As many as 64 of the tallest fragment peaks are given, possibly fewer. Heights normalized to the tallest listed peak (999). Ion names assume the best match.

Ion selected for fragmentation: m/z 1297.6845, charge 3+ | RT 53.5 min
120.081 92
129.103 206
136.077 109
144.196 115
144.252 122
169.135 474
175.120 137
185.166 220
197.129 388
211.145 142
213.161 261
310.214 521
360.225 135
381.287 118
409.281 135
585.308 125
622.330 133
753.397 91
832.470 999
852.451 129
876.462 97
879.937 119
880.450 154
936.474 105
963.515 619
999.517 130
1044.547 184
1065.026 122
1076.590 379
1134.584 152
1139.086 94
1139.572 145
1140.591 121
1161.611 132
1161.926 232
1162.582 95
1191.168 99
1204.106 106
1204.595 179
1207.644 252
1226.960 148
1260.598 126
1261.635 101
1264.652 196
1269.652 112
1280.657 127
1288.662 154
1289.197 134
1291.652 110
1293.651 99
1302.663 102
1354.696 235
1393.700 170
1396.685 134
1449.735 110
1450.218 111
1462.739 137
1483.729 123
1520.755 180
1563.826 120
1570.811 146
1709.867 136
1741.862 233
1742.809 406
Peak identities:
imm. F 120.081
int PV-CO 169.135
y1 175.120
a2 185.166
int PV 197.129
int LP 211.145
b2 213.161
b3 310.214
a4 381.287
b4 409.281
int PLM[+15.9949]NI 585.308
y6 622.330
y8 832.470
y9 963.515
y10 1076.590
y20 2+ 1139.572
b22 2+ 1140.591
y11 1207.644
y34 3+ 1226.960
y35 3+ 1264.652
precursor-H2O 3+ 1291.652
y12 1354.696
y27 2+ 1449.735
y13 1483.729
y32-CH4SO 2+ 1709.867
y32 2+ 1741.862
Possible identities:
1) VLPVPLM[+15.9949]NIINGGAHAPNNLDIQEFMIMPIGAATFR: fairly confident
Modified residues: oxidation on M7; Molecular formula: C175H280N46O48S3; Precursor error: +7.0 ppm; Matched intensity: 55%; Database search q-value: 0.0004; Protein: Enolase (eno, Q72F92); Location: 141-176; Neutral mass: 3890.032 Da

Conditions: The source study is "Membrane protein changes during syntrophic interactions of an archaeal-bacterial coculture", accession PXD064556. Organisms in this study: Nitratidesulfovibrio vulgaris str. Hildenborough and Methanococcus maripaludis S2. Sample conditions: material: whole cells; medium: CCMA medium, anaerobic, 37 °C; time: stationary phase. Proteolysis was carried out with trypsin. Which instrument and fragmentation? Orbitrap Exploris 480 and HCD.